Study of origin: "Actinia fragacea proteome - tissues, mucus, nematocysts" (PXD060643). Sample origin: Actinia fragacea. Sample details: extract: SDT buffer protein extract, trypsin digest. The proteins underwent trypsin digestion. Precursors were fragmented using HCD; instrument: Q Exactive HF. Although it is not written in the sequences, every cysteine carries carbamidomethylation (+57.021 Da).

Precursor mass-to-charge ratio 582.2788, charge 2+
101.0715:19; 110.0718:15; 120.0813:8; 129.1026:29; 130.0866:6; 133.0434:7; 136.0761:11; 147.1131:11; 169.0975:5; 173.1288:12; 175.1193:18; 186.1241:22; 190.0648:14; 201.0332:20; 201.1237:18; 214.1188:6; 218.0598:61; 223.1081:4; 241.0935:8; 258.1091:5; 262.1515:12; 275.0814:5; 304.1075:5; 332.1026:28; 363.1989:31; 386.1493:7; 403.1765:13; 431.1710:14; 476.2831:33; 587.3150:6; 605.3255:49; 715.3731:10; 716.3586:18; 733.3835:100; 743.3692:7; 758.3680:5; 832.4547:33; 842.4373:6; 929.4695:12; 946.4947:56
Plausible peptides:
1) GCNVQEITSR - 99%
Modified residues: only the fixed ones; Calculated mass: 1162.5401 Da; Mass error: +2.6 ppm; Intensity explained: 77%; Cleavages seen: 8 of 9; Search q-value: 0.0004; Order not fixed by the main ion series: G1-C2
Identified fragments:
101.0715:19 "Q immonium"; 110.0718:15 "?"; 120.0813:8 "?"; 129.1026:29 "?"; 130.0866:6 "?"; 133.0434:7 "C(cam) immonium"; 136.0761:11 "?"; 147.1131:11 "?"; 169.0975:5 "?"; 173.1288:12 "?"; 175.1193:18 "y1"; 186.1241:22 "NV-28 internal"; 190.0648:14 "a2"; 201.0332:20 "?"; 201.1237:18 "?"; 214.1188:6 "NV internal"; 218.0598:61 "b2"; 223.1081:4 "?"; 241.0935:8 "?"; 258.1091:5 "QE internal"; 262.1515:12 "y2"; 275.0814:5 "CN internal"; 304.1075:5 "a3"; 332.1026:28 "b3"; 363.1989:31 "y3"; 386.1493:7 "?"; 403.1765:13 "a4"; 431.1710:14 "b4"; 476.2831:33 "y4"; 587.3150:6 "y5-18"; 605.3255:49 "y5"; 715.3731:10 "y6-18"; 716.3586:18 "y6-17"; 733.3835:100 "y6"; 743.3692:7 "?"; 758.3680:5 "?"; 832.4547:33 "y7"; 842.4373:6 "?"; 929.4695:12 "y8-17"; 946.4947:56 "y8"